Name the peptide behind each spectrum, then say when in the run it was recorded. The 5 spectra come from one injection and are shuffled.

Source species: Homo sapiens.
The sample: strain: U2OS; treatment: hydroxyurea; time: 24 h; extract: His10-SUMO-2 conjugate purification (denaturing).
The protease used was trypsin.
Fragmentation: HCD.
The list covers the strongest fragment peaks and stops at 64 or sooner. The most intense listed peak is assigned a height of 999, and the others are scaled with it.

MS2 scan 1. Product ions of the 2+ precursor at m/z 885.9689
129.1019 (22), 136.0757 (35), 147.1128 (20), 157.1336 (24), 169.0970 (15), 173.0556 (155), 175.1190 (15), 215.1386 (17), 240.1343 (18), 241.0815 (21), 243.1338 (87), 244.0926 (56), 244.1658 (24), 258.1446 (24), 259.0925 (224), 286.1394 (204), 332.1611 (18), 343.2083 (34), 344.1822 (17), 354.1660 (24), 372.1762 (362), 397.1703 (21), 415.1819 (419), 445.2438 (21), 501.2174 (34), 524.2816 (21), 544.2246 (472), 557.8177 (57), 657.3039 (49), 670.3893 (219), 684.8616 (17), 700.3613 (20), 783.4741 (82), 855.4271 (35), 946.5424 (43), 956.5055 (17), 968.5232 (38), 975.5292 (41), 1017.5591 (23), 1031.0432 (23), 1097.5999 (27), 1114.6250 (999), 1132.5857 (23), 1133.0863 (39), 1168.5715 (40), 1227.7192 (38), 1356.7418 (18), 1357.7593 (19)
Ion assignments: y1 at 147.1128 | y7 at 670.3893 | y8 at 783.4741 | y9 at 946.5424 | y10 at 1017.5591 | y11 at 1114.6250 | y11++ at 557.8177 | y12 at 1227.7192 | y13 at 1356.7418 | b1 at 173.0556 | b2 at 286.1394 | b3 at 415.1819 | b4 at 544.2246 | b5 at 657.3039 | y1-H2O at 129.1019 | y11-NH3 at 1097.5999 | b3-H2O at 397.1703 | a2 at 258.1446 | int. PA at 169.0970 | int. IE-CO at 215.1386 | int. EE-H2O at 241.0815 | int. IE at 243.1338 | int. EE at 259.0925 | int. PAY at 332.1611 | int. IEE-H2O at 354.1660 | int. IEE at 372.1762 | int. IPAY at 445.2438 | int. PNGAAL at 524.2816 | imm(Y) at 136.0757
Candidate peptides: {"[Carbamyl]-EIEEIPAYLPNGAALK": "99%"}
tR = 106.7 min

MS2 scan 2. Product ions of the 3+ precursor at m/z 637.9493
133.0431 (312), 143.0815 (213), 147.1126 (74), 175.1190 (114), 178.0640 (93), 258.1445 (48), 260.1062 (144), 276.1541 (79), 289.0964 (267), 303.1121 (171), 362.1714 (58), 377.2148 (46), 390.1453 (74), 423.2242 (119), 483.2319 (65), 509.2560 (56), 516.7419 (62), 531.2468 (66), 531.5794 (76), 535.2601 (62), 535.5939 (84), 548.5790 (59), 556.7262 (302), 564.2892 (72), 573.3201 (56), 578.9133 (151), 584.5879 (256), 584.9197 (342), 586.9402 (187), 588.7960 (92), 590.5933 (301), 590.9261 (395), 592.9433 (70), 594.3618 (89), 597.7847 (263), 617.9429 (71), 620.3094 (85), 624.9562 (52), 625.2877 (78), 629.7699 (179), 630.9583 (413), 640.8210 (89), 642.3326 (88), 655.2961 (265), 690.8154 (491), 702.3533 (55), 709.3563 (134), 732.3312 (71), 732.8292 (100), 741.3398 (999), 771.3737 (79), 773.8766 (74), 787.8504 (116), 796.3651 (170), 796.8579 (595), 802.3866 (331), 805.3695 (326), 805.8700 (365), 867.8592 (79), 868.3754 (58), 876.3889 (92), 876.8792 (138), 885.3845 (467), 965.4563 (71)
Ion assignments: y1 at 175.1190 | y3 at 377.2148 | y5 at 642.3326 | y6 at 771.3737 | y8 at 965.4563 | y8++ at 483.2319 | y10++ at 597.7847 | y11++ at 655.2961 | y12++ at 690.8154 | y13++ at 741.3398 | y14++ at 805.3695 | y15++ at 885.3845 | y15+++ at 590.5933 | b1 at 143.0815 | b2 at 303.1121 | y13-H2O++ at 732.3312 | y13-NH3++ at 732.8292 | y14-H2O++ at 796.3651 | y14-NH3++ at 796.8579 | y15-NH3++ at 876.8792 | int. C[Carbamidomethyl]Q at 289.0964 | int. C[Carbamidomethyl]QT at 390.1453 | imm(C(cam)) at 133.0431 | y15+++ iso1 at 590.9261 | y14++ iso1 at 805.8700
Candidate peptides: {"[Carbamyl]-VC[Carbamidomethyl]QTADTQGHEHQTTR": "99%"}
tR = 16.9 min

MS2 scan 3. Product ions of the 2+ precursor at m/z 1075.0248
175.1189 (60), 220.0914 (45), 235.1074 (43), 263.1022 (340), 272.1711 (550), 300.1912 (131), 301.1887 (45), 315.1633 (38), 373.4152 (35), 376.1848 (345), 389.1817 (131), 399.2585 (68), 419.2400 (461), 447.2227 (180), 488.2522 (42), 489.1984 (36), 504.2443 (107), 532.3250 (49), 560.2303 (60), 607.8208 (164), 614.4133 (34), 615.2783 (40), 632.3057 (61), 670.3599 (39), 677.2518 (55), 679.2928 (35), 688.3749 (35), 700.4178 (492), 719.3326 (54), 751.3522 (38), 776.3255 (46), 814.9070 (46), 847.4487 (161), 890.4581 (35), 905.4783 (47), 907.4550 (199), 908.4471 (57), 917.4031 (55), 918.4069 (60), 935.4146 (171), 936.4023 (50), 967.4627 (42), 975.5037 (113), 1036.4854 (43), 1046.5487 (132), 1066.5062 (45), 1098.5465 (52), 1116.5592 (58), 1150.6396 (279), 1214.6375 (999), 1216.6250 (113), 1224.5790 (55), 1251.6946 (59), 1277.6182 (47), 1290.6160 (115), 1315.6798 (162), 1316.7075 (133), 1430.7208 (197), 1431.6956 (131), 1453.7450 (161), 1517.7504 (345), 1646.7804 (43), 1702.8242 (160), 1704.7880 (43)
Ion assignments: y1 at 175.1189 | y2 at 272.1711 | y3 at 419.2400 | y4 at 532.3250 | y6 at 700.4178 | y7 at 847.4487 | y8 at 975.5037 | y9 at 1046.5487 | y11 at 1214.6375 | y11++ at 607.8208 | y12 at 1315.6798 | y13 at 1430.7208 | y14 at 1517.7504 | y16 at 1702.8242 | b2 at 263.1022 | b3 at 376.1848 | b4 at 447.2227 | b5 at 504.2443 | b6 at 632.3057 | b7 at 719.3326 | b9 at 935.4146 | y11-CH4SO at 1150.6396 | y14-CH4SO at 1453.7450 | b6-NH3 at 615.2783 | b9-H2O at 917.4031 | a2 at 235.1074 | precursor-NH3++ at 1066.5062 | b9-H2O iso1 at 918.4069
Candidate peptides: {"DFLAGQSDTPAAQM[Oxidation]PALFPR": "99%"}
tR = 88.1 min

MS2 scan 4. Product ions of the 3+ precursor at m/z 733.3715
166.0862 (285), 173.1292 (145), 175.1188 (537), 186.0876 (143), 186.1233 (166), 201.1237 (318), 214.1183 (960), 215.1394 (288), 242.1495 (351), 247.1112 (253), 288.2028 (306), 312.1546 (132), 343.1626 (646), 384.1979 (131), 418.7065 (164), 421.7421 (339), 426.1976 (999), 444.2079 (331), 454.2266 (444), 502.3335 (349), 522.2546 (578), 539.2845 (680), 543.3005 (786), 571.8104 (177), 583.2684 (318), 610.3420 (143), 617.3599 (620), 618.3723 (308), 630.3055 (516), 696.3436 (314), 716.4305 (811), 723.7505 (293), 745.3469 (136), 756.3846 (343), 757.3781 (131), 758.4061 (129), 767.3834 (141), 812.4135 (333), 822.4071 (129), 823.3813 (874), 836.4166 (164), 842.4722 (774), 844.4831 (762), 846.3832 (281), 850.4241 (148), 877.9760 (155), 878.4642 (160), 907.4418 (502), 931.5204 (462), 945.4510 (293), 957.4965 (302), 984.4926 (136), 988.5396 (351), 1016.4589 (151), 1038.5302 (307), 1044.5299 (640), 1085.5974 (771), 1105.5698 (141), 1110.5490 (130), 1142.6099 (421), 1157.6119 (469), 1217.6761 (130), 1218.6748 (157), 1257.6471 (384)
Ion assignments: y1 at 175.1188 | y2 at 288.2028 | y4 at 502.3335 | y5 at 617.3599 | y6 at 716.4305 | y7 at 844.4831 | y8 at 931.5204 | y9 at 988.5396 | y10 at 1085.5974 | y10++ at 543.3005 | y11 at 1142.6099 | y11++ at 571.8104 | y12 at 1257.6471 | y15++ at 757.3781 | b2 at 214.1183 | b3 at 343.1626 | b4 at 444.2079 | b7 at 756.3846 | y16-H2O++ at 812.4135 | y19-NH3++ at 984.4926 | b4-H2O at 426.1976 | b5-H2O at 539.2845 | a2 at 186.1233 | int. GQ at 186.0876 | int. TL at 215.1394 | int. LQ at 242.1495
Candidate peptides: {"[Carbamyl]-AVETLQAGQDGPGSQVDTLLR": "99%"}
tR = 98.2 min

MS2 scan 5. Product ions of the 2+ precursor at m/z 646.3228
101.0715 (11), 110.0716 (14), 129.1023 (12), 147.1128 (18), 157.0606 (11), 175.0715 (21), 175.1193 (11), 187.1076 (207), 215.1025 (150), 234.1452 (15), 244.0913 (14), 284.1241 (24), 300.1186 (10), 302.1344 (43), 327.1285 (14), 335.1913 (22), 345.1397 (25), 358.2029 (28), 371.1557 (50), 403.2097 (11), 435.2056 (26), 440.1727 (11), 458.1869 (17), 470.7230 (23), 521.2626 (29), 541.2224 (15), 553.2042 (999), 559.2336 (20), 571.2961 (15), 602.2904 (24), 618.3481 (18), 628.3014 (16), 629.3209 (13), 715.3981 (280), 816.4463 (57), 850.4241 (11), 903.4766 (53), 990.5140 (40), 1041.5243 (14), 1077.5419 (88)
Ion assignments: y1 at 147.1128 | y2 at 234.1452 | y3 at 335.1913 | y6 at 618.3481 | y7 at 715.3981 | y7++ at 358.2029 | y8 at 816.4463 | y9 at 903.4766 | y10 at 990.5140 | y11 at 1077.5419 | b2 at 215.1025 | b3 at 302.1344 | y1-H2O at 129.1023 | b3-H2O at 284.1241 | b4-H2O at 371.1557 | b5-H2O at 458.1869 | b6-H2O at 559.2336 | a2 at 187.1076 | int. SS-H2O at 157.0606 | int. SS at 175.0715
Candidate peptides: {"DVSSSTPPSVTSK": "99%"}
tR = 23.8 min